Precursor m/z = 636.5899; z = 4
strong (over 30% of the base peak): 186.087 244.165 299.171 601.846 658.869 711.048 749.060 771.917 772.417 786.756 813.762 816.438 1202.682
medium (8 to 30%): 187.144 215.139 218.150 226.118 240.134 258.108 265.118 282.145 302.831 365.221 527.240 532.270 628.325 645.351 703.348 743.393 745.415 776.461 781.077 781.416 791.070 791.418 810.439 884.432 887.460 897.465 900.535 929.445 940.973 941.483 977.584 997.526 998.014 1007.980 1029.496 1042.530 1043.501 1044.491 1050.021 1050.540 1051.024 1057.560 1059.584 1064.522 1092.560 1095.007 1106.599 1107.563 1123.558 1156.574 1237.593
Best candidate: NALNGIRFDPENPQTLRLEFAK (90%)
Elemental formula: C113H179N33O34 | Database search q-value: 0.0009 | Species: Mus musculus | Residues the ladder does not order: G5-D9, P10-E11, P13-Q14, T15-E19, A21-K22
Peaks accounted for: 218.150 = y2 | 365.221 = y3 | 977.584 = y8 | 1202.682 = y10 | 601.846 = y10++ | 658.869 = y11++ | 771.917 = y13++ | 711.048 = y18+++ | 749.060 = y19+++ | 786.756 = y20+++ | 810.439 = y21+++ | 186.087 = b2 | 299.171 = b3 | 1057.560 = y18-NH3++ | 282.145 = b3-NH3 | 187.144 = TL-CO internal | 215.139 = TL internal | 226.118 = PQ internal | 772.417 = y13++ isotope

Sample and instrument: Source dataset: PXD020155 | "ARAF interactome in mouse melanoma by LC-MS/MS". organism=Mus musculus. Sample conditions: strain: NRAS-mutated mouse melanoma cells; material: cultured melanoma cells; medium: HAM F-12 with 10% fetal bovine serum; extract: anti-ARAF immunoprecipitation, on-bead tryptic digest. Protease: trypsin. The measurements used Q Exactive HF-X as the mass spectrometer and HCD for fragmentation.